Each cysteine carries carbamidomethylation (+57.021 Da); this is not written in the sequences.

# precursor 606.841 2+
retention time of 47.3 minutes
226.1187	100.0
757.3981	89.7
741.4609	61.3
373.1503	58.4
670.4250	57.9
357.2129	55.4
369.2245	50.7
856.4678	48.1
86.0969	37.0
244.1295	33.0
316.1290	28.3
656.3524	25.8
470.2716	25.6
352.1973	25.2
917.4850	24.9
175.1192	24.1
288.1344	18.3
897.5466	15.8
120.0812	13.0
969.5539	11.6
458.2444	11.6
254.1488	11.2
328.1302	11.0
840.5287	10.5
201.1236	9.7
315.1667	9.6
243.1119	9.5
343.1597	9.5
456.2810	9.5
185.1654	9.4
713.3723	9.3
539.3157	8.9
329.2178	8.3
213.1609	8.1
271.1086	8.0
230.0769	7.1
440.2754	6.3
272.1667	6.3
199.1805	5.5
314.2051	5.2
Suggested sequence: [Carbamyl]-TVLVTWTPPR, highly likely
Modifications: carbamylation on the N-terminus; Theoretical neutral mass: 1211.6663 Da; Intensity explained: 62%; Backbone bonds with an ion: 7 of 9; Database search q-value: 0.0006; Source protein: Fibronectin (Fn1, P11276); Species: Mus musculus; Precursor neutral mass: 1211.667 Da; Order not shown by the fragments: T1-V2
Fragment ions:
175.1192,y1
369.2245,y3
470.2716,y4
656.3524,y5
757.3981,y6
856.4678,y7
969.5539,y8
244.1295,b2
357.2129,b3
456.2810,b4
352.1973,y3-NH3
226.1187,b2-H2O
539.3157,b5-H2O
329.2178,a3
185.1654,internal-VL-CO
201.1236,internal-VT
213.1609,internal-VL
288.1344,internal-TW
314.2051,internal-LVT
86.0969,L/I immonium

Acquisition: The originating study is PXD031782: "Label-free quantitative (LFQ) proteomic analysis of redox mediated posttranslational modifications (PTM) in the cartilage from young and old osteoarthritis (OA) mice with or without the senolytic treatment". Species sampled: Mus musculus. The sample: strain: C57BL/6; material: knee joint cartilage; health: osteoarthritis (anterior cruciate ligament transection). Enzymatic digestion was performed using trypsin. Instrument: Q Exactive HF.